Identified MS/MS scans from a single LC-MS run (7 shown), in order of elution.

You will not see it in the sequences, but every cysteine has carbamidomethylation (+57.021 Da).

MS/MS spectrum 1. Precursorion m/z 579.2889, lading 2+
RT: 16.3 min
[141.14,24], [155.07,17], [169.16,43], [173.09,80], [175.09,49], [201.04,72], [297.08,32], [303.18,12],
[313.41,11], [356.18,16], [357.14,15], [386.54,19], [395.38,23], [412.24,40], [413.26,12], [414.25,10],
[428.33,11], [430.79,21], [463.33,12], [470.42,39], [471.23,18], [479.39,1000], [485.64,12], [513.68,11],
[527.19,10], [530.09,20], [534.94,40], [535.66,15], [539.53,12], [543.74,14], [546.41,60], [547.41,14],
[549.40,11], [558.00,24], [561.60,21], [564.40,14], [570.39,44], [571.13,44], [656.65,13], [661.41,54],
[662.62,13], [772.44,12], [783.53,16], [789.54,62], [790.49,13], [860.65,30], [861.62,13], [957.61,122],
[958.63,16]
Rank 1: AEPAQDGWKR
Confidence: confident
Fragment annotation:
[141.14,24] = n/a, [155.07,17] = n/a, [169.16,43] = n/a, [173.09,80] = a2, [175.09,49] = y1, [201.04,72] = b2, [297.08,32] = n/a, [303.18,12] = n/a,
[313.41,11] = n/a, [356.18,16] = n/a, [357.14,15] = n/a, [386.54,19] = n/a, [395.38,23] = y6²⁺, [412.24,40] = n/a, [413.26,12] = n/a, [414.25,10] = n/a,
[428.33,11] = n/a, [430.79,21] = y7²⁺, [463.33,12] = n/a, [470.42,39] = y8-H2O²⁺, [471.23,18] = n/a, [479.39,1000] = y8²⁺ or b5-H2O, [485.64,12] = n/a, [513.68,11] = n/a,
[527.19,10] = n/a, [530.09,20] = n/a, [534.94,40] = y9-H2O²⁺, [535.66,15] = n/a, [539.53,12] = n/a, [543.74,14] = n/a, [546.41,60] = y4, [547.41,14] = y4 iso1,
[549.40,11] = n/a, [558.00,24] = n/a, [561.60,21] = n/a, [564.40,14] = n/a, [570.39,44] = prec-H2O²⁺, [571.13,44] = n/a, [656.65,13] = n/a, [661.41,54] = y5,
[662.62,13] = n/a, [772.44,12] = n/a, [783.53,16] = n/a, [789.54,62] = y6, [790.49,13] = y6 iso1, [860.65,30] = y7, [861.62,13] = y7 iso1, [957.61,122] = y8,
[958.63,16] = y8 iso1

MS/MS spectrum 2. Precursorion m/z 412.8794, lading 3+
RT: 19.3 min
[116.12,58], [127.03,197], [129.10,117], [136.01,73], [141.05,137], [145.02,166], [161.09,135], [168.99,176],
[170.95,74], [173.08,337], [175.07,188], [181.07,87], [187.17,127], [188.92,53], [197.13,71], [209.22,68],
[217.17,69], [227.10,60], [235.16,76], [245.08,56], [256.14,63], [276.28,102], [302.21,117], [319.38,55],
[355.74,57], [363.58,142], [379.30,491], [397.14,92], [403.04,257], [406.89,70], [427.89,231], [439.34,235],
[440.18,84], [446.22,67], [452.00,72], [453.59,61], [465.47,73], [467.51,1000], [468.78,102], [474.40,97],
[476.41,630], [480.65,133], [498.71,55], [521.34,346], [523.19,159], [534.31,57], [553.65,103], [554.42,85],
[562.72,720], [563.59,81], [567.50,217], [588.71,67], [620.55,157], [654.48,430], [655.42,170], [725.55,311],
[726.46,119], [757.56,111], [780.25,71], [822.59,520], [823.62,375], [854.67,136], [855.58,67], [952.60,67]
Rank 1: IGDEPASKYTR
Confidence: confident
Fragment annotation:
[116.12,58] = n/a, [127.03,197] = n/a, [129.10,117] = n/a, [136.01,73] = n/a, [141.05,137] = n/a, [145.02,166] = n/a, [161.09,135] = n/a, [168.99,176] = n/a,
[170.95,74] = n/a, [173.08,337] = n/a, [175.07,188] = n/a, [181.07,87] = n/a, [187.17,127] = n/a, [188.92,53] = n/a, [197.13,71] = n/a, [209.22,68] = n/a,
[217.17,69] = n/a, [227.10,60] = n/a, [235.16,76] = n/a, [245.08,56] = n/a, [256.14,63] = n/a, [276.28,102] = y2, [302.21,117] = n/a, [319.38,55] = n/a,
[355.74,57] = n/a, [363.58,142] = y6²⁺, [379.30,491] = n/a, [397.14,92] = n/a, [403.04,257] = y7-H2O²⁺, [406.89,70] = n/a, [427.89,231] = n/a, [439.34,235] = y3,
[440.18,84] = y3 iso1, [446.22,67] = n/a, [452.00,72] = n/a, [453.59,61] = n/a, [465.47,73] = n/a, [467.51,1000] = y8-H2O²⁺, [468.78,102] = n/a, [474.40,97] = n/a,
[476.41,630] = y8²⁺, [480.65,133] = n/a, [498.71,55] = n/a, [521.34,346] = n/a, [523.19,159] = n/a, [534.31,57] = n/a, [553.65,103] = n/a, [554.42,85] = n/a,
[562.72,720] = y10²⁺, [563.59,81] = n/a, [567.50,217] = y4, [588.71,67] = n/a, [620.55,157] = n/a, [654.48,430] = y5, [655.42,170] = y5 iso1, [725.55,311] = y6,
[726.46,119] = y6 iso1, [757.56,111] = n/a, [780.25,71] = n/a, [822.59,520] = y7, [823.62,375] = n/a, [854.67,136] = n/a, [855.58,67] = n/a, [952.60,67] = n/a

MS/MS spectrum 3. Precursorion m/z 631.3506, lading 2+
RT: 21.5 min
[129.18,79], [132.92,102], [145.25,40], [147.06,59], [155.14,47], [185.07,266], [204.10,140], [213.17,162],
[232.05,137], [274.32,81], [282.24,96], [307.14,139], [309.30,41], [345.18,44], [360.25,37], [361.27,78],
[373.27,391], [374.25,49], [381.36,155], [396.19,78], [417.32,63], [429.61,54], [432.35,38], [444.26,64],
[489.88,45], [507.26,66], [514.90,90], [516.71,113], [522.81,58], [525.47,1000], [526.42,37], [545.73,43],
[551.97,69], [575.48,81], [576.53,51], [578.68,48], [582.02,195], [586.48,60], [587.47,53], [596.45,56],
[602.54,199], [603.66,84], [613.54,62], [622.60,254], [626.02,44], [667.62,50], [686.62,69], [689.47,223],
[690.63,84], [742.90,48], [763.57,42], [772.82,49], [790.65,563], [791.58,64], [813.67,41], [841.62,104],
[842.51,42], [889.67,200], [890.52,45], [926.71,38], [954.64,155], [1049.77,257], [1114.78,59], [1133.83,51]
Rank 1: VLCVTSGKGGVGK
Confidence: confident
Fragment annotation:
[129.18,79] = y1-H2O, [132.92,102] = n/a, [145.25,40] = n/a, [147.06,59] = y1, [155.14,47] = n/a, [185.07,266] = a2, [204.10,140] = y2, [213.17,162] = b2,
[232.05,137] = n/a, [274.32,81] = n/a, [282.24,96] = n/a, [307.14,139] = n/a, [309.30,41] = n/a, [345.18,44] = n/a, [360.25,37] = y4, [361.27,78] = n/a,
[373.27,391] = b3, [374.25,49] = b3 iso1, [381.36,155] = n/a, [396.19,78] = n/a, [417.32,63] = y5, [429.61,54] = n/a, [432.35,38] = n/a, [444.26,64] = a4,
[489.88,45] = n/a, [507.26,66] = n/a, [514.90,90] = n/a, [516.71,113] = n/a, [522.81,58] = n/a, [525.47,1000] = y11²⁺, [526.42,37] = n/a, [545.73,43] = n/a,
[551.97,69] = n/a, [575.48,81] = n/a, [576.53,51] = n/a, [578.68,48] = n/a, [582.02,195] = y12²⁺, [586.48,60] = n/a, [587.47,53] = n/a, [596.45,56] = n/a,
[602.54,199] = y7, [603.66,84] = y7 iso1, [613.54,62] = n/a, [622.60,254] = prec-H2O²⁺, [626.02,44] = n/a, [667.62,50] = n/a, [686.62,69] = n/a, [689.47,223] = y8,
[690.63,84] = y8 iso1, [742.90,48] = n/a, [763.57,42] = n/a, [772.82,49] = n/a, [790.65,563] = y9, [791.58,64] = y9 iso1, [813.67,41] = n/a, [841.62,104] = n/a,
[842.51,42] = n/a, [889.67,200] = y10, [890.52,45] = y10 iso1, [926.71,38] = n/a, [954.64,155] = n/a, [1049.77,257] = y11, [1114.78,59] = n/a, [1133.83,51] = n/a

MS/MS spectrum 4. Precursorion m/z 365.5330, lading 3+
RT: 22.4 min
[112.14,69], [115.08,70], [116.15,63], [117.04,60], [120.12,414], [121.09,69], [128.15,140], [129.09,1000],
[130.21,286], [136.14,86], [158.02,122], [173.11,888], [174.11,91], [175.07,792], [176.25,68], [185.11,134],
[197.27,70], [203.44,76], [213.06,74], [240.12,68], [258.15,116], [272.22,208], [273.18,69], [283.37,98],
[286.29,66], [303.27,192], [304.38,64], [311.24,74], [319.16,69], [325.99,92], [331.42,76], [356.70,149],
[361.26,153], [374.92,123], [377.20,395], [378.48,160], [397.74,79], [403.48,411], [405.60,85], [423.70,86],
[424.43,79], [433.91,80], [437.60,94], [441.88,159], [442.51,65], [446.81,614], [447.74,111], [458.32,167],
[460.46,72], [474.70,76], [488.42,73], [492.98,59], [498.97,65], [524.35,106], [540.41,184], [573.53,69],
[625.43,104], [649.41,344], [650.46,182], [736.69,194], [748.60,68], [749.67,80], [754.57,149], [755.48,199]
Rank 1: VLKETFSDR
Confidence: confident
Fragment annotation:
[112.14,69] = n/a, [115.08,70] = n/a, [116.15,63] = n/a, [117.04,60] = n/a, [120.12,414] = imm(F), [121.09,69] = n/a, [128.15,140] = n/a, [129.09,1000] = n/a,
[130.21,286] = n/a, [136.14,86] = n/a, [158.02,122] = y1-NH3, [173.11,888] = n/a, [174.11,91] = n/a, [175.07,792] = y1, [176.25,68] = n/a, [185.11,134] = a2,
[197.27,70] = n/a, [203.44,76] = n/a, [213.06,74] = b2, [240.12,68] = n/a, [258.15,116] = n/a, [272.22,208] = y2-H2O, [273.18,69] = n/a, [283.37,98] = n/a,
[286.29,66] = b5²⁺, [303.27,192] = n/a, [304.38,64] = n/a, [311.24,74] = n/a, [319.16,69] = n/a, [325.99,92] = n/a, [331.42,76] = n/a, [356.70,149] = n/a,
[361.26,153] = n/a, [374.92,123] = n/a, [377.20,395] = y3, [378.48,160] = n/a, [397.74,79] = n/a, [403.48,411] = b7²⁺, [405.60,85] = n/a, [423.70,86] = n/a,
[424.43,79] = n/a, [433.91,80] = n/a, [437.60,94] = n/a, [441.88,159] = y7²⁺, [442.51,65] = n/a, [446.81,614] = n/a, [447.74,111] = n/a, [458.32,167] = n/a,
[460.46,72] = n/a, [474.70,76] = n/a, [488.42,73] = n/a, [492.98,59] = n/a, [498.97,65] = n/a, [524.35,106] = y4, [540.41,184] = n/a, [573.53,69] = n/a,
[625.43,104] = y5, [649.41,344] = n/a, [650.46,182] = n/a, [736.69,194] = n/a, [748.60,68] = n/a, [749.67,80] = n/a, [754.57,149] = n/a, [755.48,199] = n/a

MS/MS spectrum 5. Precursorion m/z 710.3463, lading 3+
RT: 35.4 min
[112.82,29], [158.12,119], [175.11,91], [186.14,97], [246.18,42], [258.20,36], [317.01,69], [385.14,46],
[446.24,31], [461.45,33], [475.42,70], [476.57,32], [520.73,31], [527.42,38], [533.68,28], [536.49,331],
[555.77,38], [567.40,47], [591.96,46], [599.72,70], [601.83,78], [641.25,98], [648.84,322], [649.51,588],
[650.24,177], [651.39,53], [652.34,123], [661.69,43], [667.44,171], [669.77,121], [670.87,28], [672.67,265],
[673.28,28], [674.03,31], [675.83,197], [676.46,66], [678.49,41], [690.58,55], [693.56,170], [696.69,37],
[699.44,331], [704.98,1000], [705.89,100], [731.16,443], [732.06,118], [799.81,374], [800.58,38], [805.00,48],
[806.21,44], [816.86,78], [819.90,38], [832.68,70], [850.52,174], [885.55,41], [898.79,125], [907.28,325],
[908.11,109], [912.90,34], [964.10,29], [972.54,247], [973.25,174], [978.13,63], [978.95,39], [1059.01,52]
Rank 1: NAMNTHYPEPTRIESVNR
Confidence: fairly confident
Fragment annotation:
[112.82,29] = n/a, [158.12,119] = a2 or y1-NH3, [175.11,91] = y1, [186.14,97] = b2, [246.18,42] = n/a, [258.20,36] = n/a, [317.01,69] = b3, [385.14,46] = n/a,
[446.24,31] = n/a, [461.45,33] = n/a, [475.42,70] = y4, [476.57,32] = n/a, [520.73,31] = n/a, [527.42,38] = n/a, [533.68,28] = n/a, [536.49,331] = y9²⁺,
[555.77,38] = n/a, [567.40,47] = n/a, [591.96,46] = n/a, [599.72,70] = n/a, [601.83,78] = n/a, [641.25,98] = n/a, [648.84,322] = y16³⁺, [649.51,588] = y11²⁺,
[650.24,177] = n/a, [651.39,53] = n/a, [652.34,123] = b6-NH3 or b17³⁺, [661.69,43] = n/a, [667.44,171] = n/a, [669.77,121] = n/a, [670.87,28] = n/a, [672.67,265] = y17³⁺,
[673.28,28] = n/a, [674.03,31] = n/a, [675.83,197] = n/a, [676.46,66] = n/a, [678.49,41] = n/a, [690.58,55] = n/a, [693.56,170] = n/a, [696.69,37] = n/a,
[699.44,331] = y6-H2O, [704.98,1000] = n/a, [705.89,100] = n/a, [731.16,443] = y12²⁺, [732.06,118] = n/a, [799.81,374] = y13²⁺, [800.58,38] = n/a, [805.00,48] = n/a,
[806.21,44] = n/a, [816.86,78] = n/a, [819.90,38] = n/a, [832.68,70] = n/a, [850.52,174] = n/a, [885.55,41] = n/a, [898.79,125] = n/a, [907.28,325] = y15²⁺,
[908.11,109] = n/a, [912.90,34] = n/a, [964.10,29] = n/a, [972.54,247] = y16²⁺, [973.25,174] = n/a, [978.13,63] = b17²⁺, [978.95,39] = n/a, [1059.01,52] = n/a

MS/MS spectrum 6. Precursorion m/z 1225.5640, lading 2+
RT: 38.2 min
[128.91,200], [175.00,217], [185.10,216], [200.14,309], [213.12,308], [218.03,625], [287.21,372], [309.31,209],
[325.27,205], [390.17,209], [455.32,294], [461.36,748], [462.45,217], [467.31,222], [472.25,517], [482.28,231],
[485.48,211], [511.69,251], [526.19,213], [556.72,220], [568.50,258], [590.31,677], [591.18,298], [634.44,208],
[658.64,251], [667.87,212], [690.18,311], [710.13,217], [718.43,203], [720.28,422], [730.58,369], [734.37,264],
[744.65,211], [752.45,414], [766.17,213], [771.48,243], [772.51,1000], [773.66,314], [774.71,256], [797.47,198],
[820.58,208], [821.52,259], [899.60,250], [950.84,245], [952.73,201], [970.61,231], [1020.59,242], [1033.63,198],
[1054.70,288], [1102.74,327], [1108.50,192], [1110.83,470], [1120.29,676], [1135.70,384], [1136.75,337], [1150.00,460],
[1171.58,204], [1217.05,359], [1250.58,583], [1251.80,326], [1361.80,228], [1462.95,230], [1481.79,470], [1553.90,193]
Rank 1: LVGQSAQSGAATETESDEVEAGDAK
Confidence: confident
Fragment annotation:
[128.91,200] = n/a, [175.00,217] = n/a, [185.10,216] = a2, [200.14,309] = y2-H2O, [213.12,308] = b2, [218.03,625] = y2, [287.21,372] = n/a, [309.31,209] = n/a,
[325.27,205] = n/a, [390.17,209] = y4, [455.32,294] = n/a, [461.36,748] = y5, [462.45,217] = y5 iso1, [467.31,222] = b5-H2O, [472.25,517] = n/a, [482.28,231] = n/a,
[485.48,211] = b5, [511.69,251] = n/a, [526.19,213] = n/a, [556.72,220] = n/a, [568.50,258] = n/a, [590.31,677] = y6, [591.18,298] = y6 iso1, [634.44,208] = n/a,
[658.64,251] = n/a, [667.87,212] = n/a, [690.18,311] = y13²⁺, [710.13,217] = n/a, [718.43,203] = n/a, [720.28,422] = n/a, [730.58,369] = n/a, [734.37,264] = n/a,
[744.65,211] = n/a, [752.45,414] = n/a, [766.17,213] = n/a, [771.48,243] = b8, [772.51,1000] = n/a, [773.66,314] = n/a, [774.71,256] = n/a, [797.47,198] = n/a,
[820.58,208] = n/a, [821.52,259] = n/a, [899.60,250] = b10, [950.84,245] = n/a, [952.73,201] = n/a, [970.61,231] = b11, [1020.59,242] = y10, [1033.63,198] = n/a,
[1054.70,288] = n/a, [1102.74,327] = n/a, [1108.50,192] = n/a, [1110.83,470] = n/a, [1120.29,676] = n/a, [1135.70,384] = n/a, [1136.75,337] = n/a, [1150.00,460] = n/a,
[1171.58,204] = n/a, [1217.05,359] = prec-H2O²⁺, [1250.58,583] = y12, [1251.80,326] = n/a, [1361.80,228] = n/a, [1462.95,230] = n/a, [1481.79,470] = n/a, [1553.90,193] = n/a

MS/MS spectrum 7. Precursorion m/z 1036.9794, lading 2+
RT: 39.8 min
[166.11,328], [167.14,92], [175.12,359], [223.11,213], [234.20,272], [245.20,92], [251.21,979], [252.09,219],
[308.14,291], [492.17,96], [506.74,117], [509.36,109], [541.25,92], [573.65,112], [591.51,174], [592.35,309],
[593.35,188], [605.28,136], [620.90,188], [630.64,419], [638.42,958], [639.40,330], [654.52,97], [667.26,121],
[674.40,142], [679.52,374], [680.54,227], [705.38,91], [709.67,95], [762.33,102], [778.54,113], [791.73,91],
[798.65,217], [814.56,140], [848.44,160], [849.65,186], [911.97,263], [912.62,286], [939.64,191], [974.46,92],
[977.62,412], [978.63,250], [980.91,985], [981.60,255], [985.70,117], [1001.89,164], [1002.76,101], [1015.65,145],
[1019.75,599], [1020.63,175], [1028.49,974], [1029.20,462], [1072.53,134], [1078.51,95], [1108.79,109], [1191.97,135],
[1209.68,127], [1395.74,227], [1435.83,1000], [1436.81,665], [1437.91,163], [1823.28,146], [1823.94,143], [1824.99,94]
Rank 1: IHGSNEPETMGAAVSSGCIR
Confidence: confident
Fragment annotation:
[166.11,328] = n/a, [167.14,92] = n/a, [175.12,359] = y1, [223.11,213] = a2, [234.20,272] = n/a, [245.20,92] = n/a, [251.21,979] = b2, [252.09,219] = n/a,
[308.14,291] = b3, [492.17,96] = b5-NH3, [506.74,117] = n/a, [509.36,109] = b5, [541.25,92] = n/a, [573.65,112] = n/a, [591.51,174] = n/a, [592.35,309] = y5,
[593.35,188] = n/a, [605.28,136] = y12²⁺, [620.90,188] = n/a, [630.64,419] = n/a, [638.42,958] = b6, [639.40,330] = b6 iso1, [654.52,97] = n/a, [667.26,121] = n/a,
[674.40,142] = n/a, [679.52,374] = y6, [680.54,227] = n/a, [705.38,91] = n/a, [709.67,95] = n/a, [762.33,102] = n/a, [778.54,113] = y7, [791.73,91] = n/a,
[798.65,217] = n/a, [814.56,140] = n/a, [848.44,160] = n/a, [849.65,186] = y8, [911.97,263] = y18²⁺, [912.62,286] = n/a, [939.64,191] = n/a, [974.46,92] = n/a,
[977.62,412] = y10, [978.63,250] = y10 iso1, [980.91,985] = y19²⁺, [981.60,255] = n/a, [985.70,117] = n/a, [1001.89,164] = n/a, [1002.76,101] = n/a, [1015.65,145] = n/a,
[1019.75,599] = n/a, [1020.63,175] = n/a, [1028.49,974] = n/a, [1029.20,462] = n/a, [1072.53,134] = n/a, [1078.51,95] = b10-H2O, [1108.79,109] = y11, [1191.97,135] = n/a,
[1209.68,127] = y12, [1395.74,227] = n/a, [1435.83,1000] = y14, [1436.81,665] = y14 iso1, [1437.91,163] = n/a, [1823.28,146] = n/a, [1823.94,143] = n/a, [1824.99,94] = n/a

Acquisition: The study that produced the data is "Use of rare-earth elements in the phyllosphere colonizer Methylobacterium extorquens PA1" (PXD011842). The biological source of the sample is Methylorubrum extorquens PA1. Conditions of this sample: strain: PA1; material: bacterial cells. Digestion was done with trypsin. The fragmentation method was HCD, and the measurements were made on Orbitrap Fusion. Fragment m/z values are accurate only to about 0.5.